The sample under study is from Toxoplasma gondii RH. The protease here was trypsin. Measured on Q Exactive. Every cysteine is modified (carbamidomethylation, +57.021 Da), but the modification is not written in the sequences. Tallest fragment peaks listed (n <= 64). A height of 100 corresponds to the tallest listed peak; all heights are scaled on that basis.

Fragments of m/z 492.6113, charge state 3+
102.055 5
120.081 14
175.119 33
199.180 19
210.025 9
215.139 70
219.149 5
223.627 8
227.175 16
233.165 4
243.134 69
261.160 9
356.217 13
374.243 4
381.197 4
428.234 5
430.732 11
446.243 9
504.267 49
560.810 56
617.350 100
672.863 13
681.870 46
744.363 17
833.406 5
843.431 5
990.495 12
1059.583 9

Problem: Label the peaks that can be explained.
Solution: 175.119 y1 | 446.243 y3 | 223.627 y3(2+) | 381.197 y6(2+) | 430.732 y7(2+) | 504.267 y8(2+) | 560.810 y9(2+) | 617.350 y10(2+) | 681.870 y11(2+) | 243.134 b2 | 356.217 b3 | 428.234 y3-18 | 744.363 y6-17 | 843.431 y7-17 | 990.495 y8-17 | 672.863 y11-18(2+) | 215.139 a2 | 199.180 int. II-28 | 227.175 int. II | 233.165 int. IF-28 | 261.160 int. IF | 374.243 int. IIF | 102.055 Imm-E | 120.081 Imm-F

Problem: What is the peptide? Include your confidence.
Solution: IEIIFVSLDRDR
Confidence: 99%
Other candidates: none

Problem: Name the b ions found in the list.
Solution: b2 and b3.

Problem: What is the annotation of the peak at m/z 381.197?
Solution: m/z 381.197 corresponds to y6(2+), i.e. the last 6 residues (SLDRDR), charge 2+.

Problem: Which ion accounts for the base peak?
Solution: m/z: 617.350 | Ion: y10(2+) | Description: the last 10 residues (IIFVSLDRDR), charge 2+